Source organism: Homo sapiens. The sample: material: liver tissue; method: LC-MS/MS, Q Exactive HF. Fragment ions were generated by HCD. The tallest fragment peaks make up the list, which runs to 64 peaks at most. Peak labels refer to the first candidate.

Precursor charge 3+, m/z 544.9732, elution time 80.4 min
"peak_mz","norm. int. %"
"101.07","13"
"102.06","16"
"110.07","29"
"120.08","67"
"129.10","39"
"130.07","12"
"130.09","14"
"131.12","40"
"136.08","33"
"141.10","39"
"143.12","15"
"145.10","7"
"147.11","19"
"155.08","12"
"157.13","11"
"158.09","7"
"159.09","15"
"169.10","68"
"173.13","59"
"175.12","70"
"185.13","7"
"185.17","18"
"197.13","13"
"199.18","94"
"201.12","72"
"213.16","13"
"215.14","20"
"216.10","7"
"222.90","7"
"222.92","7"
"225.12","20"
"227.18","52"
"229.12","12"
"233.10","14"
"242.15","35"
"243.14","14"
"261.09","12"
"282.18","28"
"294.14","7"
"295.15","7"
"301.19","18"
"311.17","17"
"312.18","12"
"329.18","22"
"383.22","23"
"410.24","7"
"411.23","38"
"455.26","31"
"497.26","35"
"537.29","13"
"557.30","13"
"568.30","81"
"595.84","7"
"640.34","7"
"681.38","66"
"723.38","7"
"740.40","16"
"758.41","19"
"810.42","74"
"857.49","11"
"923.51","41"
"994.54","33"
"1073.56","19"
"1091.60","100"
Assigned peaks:
- y1, 175.12
- y2, 312.18
- y4, 497.26
- y5, 568.30
- y6, 681.38
- y7, 810.42
- y8, 923.51
- y9, 994.54
- y10, 1091.60
- y11^2+, 595.84
- b2, 242.15
- b3, 329.18
- y1-NH3, 158.09
- y2-NH3, 295.15
- y10-H2O^2+, 537.29
- b2-NH3, 225.12
- b3-H2O, 311.17
- a3, 301.19
- internal PAL, 282.18
- internal PALE, 411.23
- immonium Q, 101.07
- immonium E, 102.06
- immonium H, 110.07
Leading candidate: IQSIVPALEIANAHR with an M+1 precursor (fairly high) or IQ[Deamidated]SIVPALEIANAHR (very low)
A deamidated peptide is hard to tell from a heavier isotope of the unmodified one.
PTMs: none
Chemical formula: C72H122N22O21
Calculated monoisotopic mass: 1630.9155 Da
Protein: 60 kDa heat shock protein, mitochondrial (HSPD1, P10809)
Location: 254-268
Taxon: Homo sapiens
Order not shown by the fragments: I1-Q2, N12-A13